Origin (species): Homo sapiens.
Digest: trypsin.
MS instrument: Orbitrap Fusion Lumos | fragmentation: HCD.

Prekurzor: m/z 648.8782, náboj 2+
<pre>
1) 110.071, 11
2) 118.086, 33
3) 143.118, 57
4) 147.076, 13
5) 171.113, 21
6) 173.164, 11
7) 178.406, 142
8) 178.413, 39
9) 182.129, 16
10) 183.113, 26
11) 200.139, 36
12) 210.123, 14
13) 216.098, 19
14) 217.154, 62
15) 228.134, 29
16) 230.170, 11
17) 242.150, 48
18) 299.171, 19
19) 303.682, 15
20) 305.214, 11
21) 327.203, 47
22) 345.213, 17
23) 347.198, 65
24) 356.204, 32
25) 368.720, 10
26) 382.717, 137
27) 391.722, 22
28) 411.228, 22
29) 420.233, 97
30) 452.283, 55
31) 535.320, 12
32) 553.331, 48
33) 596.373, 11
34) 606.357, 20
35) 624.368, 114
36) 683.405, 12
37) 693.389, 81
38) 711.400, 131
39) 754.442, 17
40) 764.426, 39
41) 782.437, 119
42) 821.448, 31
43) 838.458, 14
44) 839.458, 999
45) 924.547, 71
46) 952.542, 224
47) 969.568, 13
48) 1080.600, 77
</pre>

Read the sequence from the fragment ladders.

The 2+ precursor ion, m/z 648.8782, has neutral mass 1295.742 Da.

y-ion ladder, read starting at the C-terminus, from H2O plus a proton (19.018):
y1 118.086: +99.068 = V
y2 217.154: +99.068 = V
y3 345.213: +128.059 = Q
Last y ion to whole peptide (MH+): 951.54 = an unread stretch

b ions in order from the N-terminus, measured from a proton (1.007):
b1 452.283: +451.276 = F with the terminal +304.21
b2 553.331: +101.048 = T
b3 624.368: +71.037 = A
b4 711.400: +87.032 = S
b5 782.437: +71.037 = A
b6 839.458: +57.021 = G
b7 952.542: +113.084 = L/I
b8 1080.600: +128.058 = Q
End of the b ladder to MH+ - H2O: 198.14 = maybe V + V

Peptide: [+304.2071]-FTASAGIQVV | calculated mass: 1295.741 Da. Note that the steps do not separate L from I.

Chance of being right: 99%
Interpreted peaks:
y1: 118.086
GI-CO internal: 143.118
GI internal: 171.113
QV-CO internal: 200.139
SAG internal: 216.098
y2: 217.154
QV internal: 228.134
IQ internal: 242.150
GIQ internal: 299.171
tag ion: 305.214
y3-H2O: 327.203
y3: 345.213
b1: 452.283
b2-H2O: 535.320
b2: 553.331
a3: 596.373
b3-H2O: 606.357
b3: 624.368
a4: 683.405
b4-H2O: 693.389
b4: 711.400
a5: 754.442
b5-H2O: 764.426
b5: 782.437
b6-H2O: 821.448
b6: 839.458
a7: 924.547
b7: 952.542
b8: 1080.600